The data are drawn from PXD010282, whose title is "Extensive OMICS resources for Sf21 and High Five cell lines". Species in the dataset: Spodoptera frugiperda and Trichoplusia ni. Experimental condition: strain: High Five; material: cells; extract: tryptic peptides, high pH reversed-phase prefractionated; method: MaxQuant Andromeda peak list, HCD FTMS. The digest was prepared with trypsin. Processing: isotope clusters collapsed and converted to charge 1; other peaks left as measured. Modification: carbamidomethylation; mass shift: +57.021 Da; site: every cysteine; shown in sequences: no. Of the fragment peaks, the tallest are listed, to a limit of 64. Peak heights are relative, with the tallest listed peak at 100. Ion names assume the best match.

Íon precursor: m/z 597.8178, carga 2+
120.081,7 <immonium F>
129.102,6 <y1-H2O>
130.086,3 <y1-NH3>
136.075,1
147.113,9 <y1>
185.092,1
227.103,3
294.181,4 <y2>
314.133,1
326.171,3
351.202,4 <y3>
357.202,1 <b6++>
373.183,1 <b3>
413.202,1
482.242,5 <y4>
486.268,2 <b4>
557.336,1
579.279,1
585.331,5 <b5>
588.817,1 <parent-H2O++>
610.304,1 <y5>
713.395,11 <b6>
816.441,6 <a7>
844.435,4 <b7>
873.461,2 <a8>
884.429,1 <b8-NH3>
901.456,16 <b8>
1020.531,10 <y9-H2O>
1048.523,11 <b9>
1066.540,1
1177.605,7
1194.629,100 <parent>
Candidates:
1) RSELVQMGFK (99%)
Modifications: none | Chemical formula: C52H87N15O15S | Calculated monoisotopic mass: 1193.6227 Da | Precursor error: -1.4 ppm | Bond coverage: 7 of 9 | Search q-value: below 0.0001 | Observed mass: 1193.621 Da